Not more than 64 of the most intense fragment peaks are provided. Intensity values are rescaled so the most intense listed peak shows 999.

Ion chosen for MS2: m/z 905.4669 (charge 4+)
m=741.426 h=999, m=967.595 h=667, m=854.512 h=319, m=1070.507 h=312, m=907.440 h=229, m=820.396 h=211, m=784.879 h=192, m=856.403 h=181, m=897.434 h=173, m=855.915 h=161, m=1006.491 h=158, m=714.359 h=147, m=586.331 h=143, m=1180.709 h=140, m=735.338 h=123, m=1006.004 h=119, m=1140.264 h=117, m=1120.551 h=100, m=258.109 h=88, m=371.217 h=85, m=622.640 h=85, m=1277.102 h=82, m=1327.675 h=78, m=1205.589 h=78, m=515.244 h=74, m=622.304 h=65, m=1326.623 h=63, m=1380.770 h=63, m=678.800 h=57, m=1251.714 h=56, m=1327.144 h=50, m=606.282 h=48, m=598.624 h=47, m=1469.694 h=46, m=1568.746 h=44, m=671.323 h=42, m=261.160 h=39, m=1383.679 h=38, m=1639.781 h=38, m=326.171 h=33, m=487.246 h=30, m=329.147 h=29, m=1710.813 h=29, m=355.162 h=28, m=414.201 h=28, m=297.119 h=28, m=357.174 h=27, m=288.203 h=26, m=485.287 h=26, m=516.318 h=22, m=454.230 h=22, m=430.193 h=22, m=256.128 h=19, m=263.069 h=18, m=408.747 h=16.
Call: MVFHPEREGGSEIVAATAQEVEANVLIPQEVLR
Confidence: 99%
Bond coverage: 17 of 32; Protein match: Paternally-expressed gene 3 protein (Peg3, Q3URU2); Protein positions: 1336-1368; Precursor neutral mass: 3617.838 Da; Residues the ladder does not order: M1-H4, P5-R7, E8-E12, T17-Q19, E22-A23, P28-Q29, E30-V31, L32-R33
Fragment assignments:
288.203	y2
516.318	y4
741.426	y6
371.217	y6^2
854.512	y7
967.595	y8
1180.709	y10
1380.770	y12
515.244	b4
897.434	b7
678.800	b12^2
1469.694	b13
735.338	b13^2
1568.746	b14
784.879	b14^2
1639.781	b15
820.396	b15^2
1710.813	b16
855.915	b16^2
1006.004	b19^2
1070.507	b20^2
1277.102	b24^2
1326.623	b25^2
487.246	a4
258.109	int(QE)
329.147	int(AQE)
355.162	int(PQE)
357.174	int(QEV)
414.201	int(VEAN)
430.193	int(TAQE)
454.230	int(PQEV)

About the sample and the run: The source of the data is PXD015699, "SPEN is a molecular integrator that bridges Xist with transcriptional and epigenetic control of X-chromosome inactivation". The sample material stems from Mus musculus. The sample: material: nuclear extract; extract: GFP-trap immunoprecipitate. Peptides were generated by digestion with trypsin. The instrument in this experiment was Q Exactive HF-X; ions were fragmented by HCD.